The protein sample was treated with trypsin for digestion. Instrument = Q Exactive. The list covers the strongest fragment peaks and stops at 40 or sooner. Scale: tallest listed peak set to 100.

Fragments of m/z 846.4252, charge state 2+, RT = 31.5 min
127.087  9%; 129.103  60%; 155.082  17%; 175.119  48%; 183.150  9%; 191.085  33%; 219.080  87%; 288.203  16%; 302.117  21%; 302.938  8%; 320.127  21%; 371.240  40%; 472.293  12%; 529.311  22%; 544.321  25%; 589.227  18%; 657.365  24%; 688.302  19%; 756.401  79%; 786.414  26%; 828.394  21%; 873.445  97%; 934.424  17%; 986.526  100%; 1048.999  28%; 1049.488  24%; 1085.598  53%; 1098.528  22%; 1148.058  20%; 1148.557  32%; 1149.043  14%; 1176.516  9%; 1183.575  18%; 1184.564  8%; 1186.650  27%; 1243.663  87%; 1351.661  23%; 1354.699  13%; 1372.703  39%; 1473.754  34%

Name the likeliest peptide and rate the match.
M(+15.99)ATEGTVLSEQGTPVR, probability 90%

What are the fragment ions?
175.119 [y1], 371.240 [y3], 472.293 [y4], 529.311 [y5], 657.365 [y6], 786.414 [y7], 873.445 [y8], 986.526 [y9], 1085.598 [y10], 1186.650 [y11], 1243.663 [y12], 1372.703 [y13], 1473.754 [y14], 219.080 [b2], 320.127 [b3], 1354.699 [y13-H2O], 155.082 [b2-CH4SO], 302.117 [b3-H2O], 589.227 [b6-H2O], 688.302 [b7-H2O], 191.085 [a2]

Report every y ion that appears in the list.
y1, y3, y4, y5, y6, y7, y8, y9, y10, y11, y12, y13 and y14.

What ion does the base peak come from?
The ion at m/z 986.526 is y9, corresponding to the last 9 residues (LSEQGTPVR), charge 1+.

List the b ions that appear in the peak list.
b2 and b3.

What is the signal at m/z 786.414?
The m/z 786.414 peak is y7, meaning the last 7 residues (EQGTPVR), charge 1+.